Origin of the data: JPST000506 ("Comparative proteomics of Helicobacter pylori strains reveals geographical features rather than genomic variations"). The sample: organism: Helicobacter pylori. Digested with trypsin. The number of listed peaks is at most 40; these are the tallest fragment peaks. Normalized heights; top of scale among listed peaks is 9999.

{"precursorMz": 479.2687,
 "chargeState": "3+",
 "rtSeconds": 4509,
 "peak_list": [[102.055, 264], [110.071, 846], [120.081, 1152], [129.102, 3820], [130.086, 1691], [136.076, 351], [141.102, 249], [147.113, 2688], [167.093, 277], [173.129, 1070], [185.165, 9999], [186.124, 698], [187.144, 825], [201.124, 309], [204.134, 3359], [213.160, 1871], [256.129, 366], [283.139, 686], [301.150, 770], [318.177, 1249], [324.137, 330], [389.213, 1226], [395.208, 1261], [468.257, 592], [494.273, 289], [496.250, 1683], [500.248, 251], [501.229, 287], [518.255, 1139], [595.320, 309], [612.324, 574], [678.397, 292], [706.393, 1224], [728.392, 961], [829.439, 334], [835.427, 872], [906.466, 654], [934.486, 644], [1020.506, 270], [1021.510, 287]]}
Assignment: LVTVH[Carbamidomethyl]TPIEANGK 70%; alternatively anything else 30%
Precursor neutral mass: 1434.784 Da
Fragment annotation: 102.055 = E immonium | 110.071 = H immonium | 129.102 = y1-H2O | 130.086 = y1-NH3 | 147.113 = y1 | 173.129 = int VT-CO | 185.165 = a2 | 186.124 = y2-H2O | 201.124 = int VT | 204.134 = y2 | 213.160 = b2 | 301.150 = y3-NH3 | 318.177 = y3 | 389.213 = y4 | 494.273 = int VTVH[Carbamidomethyl] | 496.250 = int TVH[Carbamidomethyl]T | 500.248 = y5-H2O | 501.229 = y5-NH3 | 518.255 = y5 | 612.324 = y11++ | 728.392 = y7 | 829.439 = y8